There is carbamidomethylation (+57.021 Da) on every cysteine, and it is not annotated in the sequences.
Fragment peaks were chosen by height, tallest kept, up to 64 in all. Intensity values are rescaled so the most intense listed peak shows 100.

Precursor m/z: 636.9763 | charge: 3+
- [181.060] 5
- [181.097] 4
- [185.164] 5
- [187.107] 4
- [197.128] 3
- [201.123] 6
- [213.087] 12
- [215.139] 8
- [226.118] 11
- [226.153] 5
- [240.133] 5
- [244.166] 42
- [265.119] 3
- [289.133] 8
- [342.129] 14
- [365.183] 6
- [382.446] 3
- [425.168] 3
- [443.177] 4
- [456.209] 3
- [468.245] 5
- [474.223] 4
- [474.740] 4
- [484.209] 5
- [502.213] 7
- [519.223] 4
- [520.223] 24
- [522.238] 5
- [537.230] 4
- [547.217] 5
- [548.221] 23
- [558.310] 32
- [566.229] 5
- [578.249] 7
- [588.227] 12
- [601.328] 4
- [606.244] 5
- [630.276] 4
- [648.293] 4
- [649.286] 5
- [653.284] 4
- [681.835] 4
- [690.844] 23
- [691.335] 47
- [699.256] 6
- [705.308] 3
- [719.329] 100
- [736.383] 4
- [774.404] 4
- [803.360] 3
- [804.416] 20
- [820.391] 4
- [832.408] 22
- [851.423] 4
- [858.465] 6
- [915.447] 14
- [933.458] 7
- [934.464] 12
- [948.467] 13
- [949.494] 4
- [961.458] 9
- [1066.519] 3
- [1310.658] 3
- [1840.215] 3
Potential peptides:
1. VISTACSLEDKQCLER	60%
Precursor neutral mass: 1907.907 Da
Fragment ions:
ion	m/z
a(2)	185.164
y(7)^2	474.740
a(7)	691.335
b(7)	719.329
a(8)	804.416
b(8)	832.408
a(9)	933.458
y(7)	948.467
b(9)	961.458

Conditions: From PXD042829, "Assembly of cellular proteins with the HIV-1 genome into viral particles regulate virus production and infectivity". In terms of species, the sample is from Homo sapiens. Conditions of this sample: strain: SupT1; material: virion RNA interactome capture eluate (oligo(dT) capture of purified viral particles). Digestion enzyme: trypsin. The instrument was Q Exactive. Multiply charged fragments may be listed at their singly charged m/z, since the data were charge-deconvoluted.